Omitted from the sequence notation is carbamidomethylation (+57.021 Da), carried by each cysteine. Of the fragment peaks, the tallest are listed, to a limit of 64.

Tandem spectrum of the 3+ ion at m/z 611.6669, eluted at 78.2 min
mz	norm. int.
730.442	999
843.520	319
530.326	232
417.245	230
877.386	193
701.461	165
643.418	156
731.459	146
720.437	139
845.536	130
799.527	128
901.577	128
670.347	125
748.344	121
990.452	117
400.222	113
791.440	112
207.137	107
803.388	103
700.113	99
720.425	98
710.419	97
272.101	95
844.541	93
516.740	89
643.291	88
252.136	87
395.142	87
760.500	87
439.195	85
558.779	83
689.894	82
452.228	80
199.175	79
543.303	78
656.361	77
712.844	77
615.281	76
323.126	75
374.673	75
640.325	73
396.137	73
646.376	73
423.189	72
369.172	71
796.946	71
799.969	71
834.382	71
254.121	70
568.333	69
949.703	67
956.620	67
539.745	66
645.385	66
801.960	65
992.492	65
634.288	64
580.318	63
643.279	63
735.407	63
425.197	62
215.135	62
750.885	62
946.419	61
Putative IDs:
#1 SFCKPQELLSLIIER, probability 0.70
#2 SFCKPQELLSLLIER, probability 0.30
These differ only by I and L, which have the same mass.
Fragment ions, assuming the first: 417.245 y3+; 530.326 y4+; 643.418 y5+; 730.442 y6+; 843.520 y7+; 956.620 y8+; 395.142 b3+; 748.344 b6+; 374.673 b6++; 877.386 b7+; 439.195 b7++; 990.452 b8+; 400.222 y3-NH3+; 791.440 y13-NH3++

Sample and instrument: The sample material stems from Homo sapiens. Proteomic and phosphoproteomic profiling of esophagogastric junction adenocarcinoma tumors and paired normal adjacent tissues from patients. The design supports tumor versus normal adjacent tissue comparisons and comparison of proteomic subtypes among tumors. Tissue ground under liquid nitrogen, lysed, TCA precipitated, trypsin digested; phosphopeptides enriched by IMAC; nanoElute reversed-phase gradient, timsTOF Pro in PASEF mode. Experimental condition: material: esophagogastric junction tissue. For digestion, trypsin was used.